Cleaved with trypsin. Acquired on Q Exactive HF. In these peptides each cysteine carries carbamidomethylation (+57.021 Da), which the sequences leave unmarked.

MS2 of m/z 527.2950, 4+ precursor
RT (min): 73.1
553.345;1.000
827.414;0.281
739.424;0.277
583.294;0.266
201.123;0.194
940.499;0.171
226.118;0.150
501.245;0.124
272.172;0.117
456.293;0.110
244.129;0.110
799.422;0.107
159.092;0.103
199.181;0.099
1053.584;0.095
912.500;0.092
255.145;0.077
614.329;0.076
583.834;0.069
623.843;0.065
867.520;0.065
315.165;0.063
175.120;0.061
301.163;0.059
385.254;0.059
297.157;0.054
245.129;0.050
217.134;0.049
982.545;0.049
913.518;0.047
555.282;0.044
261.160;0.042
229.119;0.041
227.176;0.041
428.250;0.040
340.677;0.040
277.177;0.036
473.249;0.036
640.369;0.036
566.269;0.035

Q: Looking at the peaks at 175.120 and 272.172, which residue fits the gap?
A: The residue matching the gap of 97.052 is proline (P), residue mass 97.053.

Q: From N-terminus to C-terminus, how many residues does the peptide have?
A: 19 residues in total.

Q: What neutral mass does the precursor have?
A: The value is 2105.151 Da, the product of (m/z − 1.00728) and 4.

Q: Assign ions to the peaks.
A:
| m/z | ion |
|---|---|
| 175.12 | y1 |
| 272.17 | y2 |
| 385.25 | y3 |
| 456.29 | y4 |
| 553.35 | y5 |
| 277.18 | y5^2 |
| 739.42 | y6 |
| 867.52 | y7 |
| 982.55 | y8 |
| 583.83 | y10^2 |
| 301.16 | b3 |
| 583.29 | b6 |
| 340.68 | b7^2 |
| 827.41 | b8 |
| 940.50 | b9 |
| 1053.58 | b10 |
| 255.15 | y2-NH3 |
| 566.27 | b6-NH3 |
| 799.42 | a8 |
| 912.50 | a9 |
| 199.18 | internal LI-CO |
| 217.13 | internal PF-CO |
| 226.12 | internal PQ |
| 227.18 | internal LI |
| 244.13 | internal DK |
| 245.13 | internal PF |
| 261.16 | internal FL |
| 315.17 | internal ADK |
| 428.25 | internal IADK |
| 501.25 | internal ADKW |
| 159.09 | Imm-W |

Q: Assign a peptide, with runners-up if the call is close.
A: GSRPQGPFLIADKWPALPR
Reliability: 0.99
Other candidates: nothing close

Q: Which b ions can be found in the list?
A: b3, b6, b7, b8, b9 and b10.